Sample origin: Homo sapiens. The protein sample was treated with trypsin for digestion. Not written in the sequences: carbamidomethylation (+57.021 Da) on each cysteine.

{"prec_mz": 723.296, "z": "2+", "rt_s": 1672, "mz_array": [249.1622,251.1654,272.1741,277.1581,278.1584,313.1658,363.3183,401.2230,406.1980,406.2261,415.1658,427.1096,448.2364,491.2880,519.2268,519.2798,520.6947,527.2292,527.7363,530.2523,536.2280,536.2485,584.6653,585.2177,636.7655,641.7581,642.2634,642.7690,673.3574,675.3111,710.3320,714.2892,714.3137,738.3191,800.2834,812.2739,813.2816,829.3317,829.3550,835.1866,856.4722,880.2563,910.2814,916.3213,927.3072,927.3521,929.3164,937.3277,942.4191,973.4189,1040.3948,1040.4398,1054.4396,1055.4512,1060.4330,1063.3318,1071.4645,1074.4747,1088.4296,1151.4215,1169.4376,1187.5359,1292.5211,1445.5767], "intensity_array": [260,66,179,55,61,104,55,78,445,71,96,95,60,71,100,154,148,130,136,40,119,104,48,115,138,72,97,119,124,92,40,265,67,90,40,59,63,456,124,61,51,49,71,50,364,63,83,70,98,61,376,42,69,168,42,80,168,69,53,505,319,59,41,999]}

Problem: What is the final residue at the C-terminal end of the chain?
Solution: Residue: arginine (R).

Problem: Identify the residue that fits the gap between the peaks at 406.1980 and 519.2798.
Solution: Gap 113.0818: leucine or isoleucine (L/I), residue mass 113.0841.

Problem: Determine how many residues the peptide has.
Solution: 11 residues long.

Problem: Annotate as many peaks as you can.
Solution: y2+ (272.1741) | y4+ (530.2523) | y6+ (812.2739) | y7+ (927.3072) | y8+ (1040.3948) | y8++ (520.6947) | y9+ (1169.4376) | y9++ (585.2177) | y10++ (641.7581) | b2+ (277.1581) | b3+ (406.1980) | b4+ (519.2798) | b7+ (916.3213) | y6-H3PO4+ (714.3137) | y7-H3PO4+ (829.3317) | y7-NH3+ (910.2814) | y7-H3PO4++ (415.1658) | y8-H3PO4+ (942.4191) | y9-H3PO4+ (1071.4645) | y9-H2O+ (1151.4215) | y9-H3PO4++ (536.2280) | a2+ (249.1622) | a4+ (491.2880) | p-H2O++ (714.2892) | p+ (1445.5767) | y10++ 13C (642.2634) | y10++ 13C2 (642.7690)

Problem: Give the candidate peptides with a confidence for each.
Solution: YIEIDS[Phospho]DEEPR
Confidence: 0.99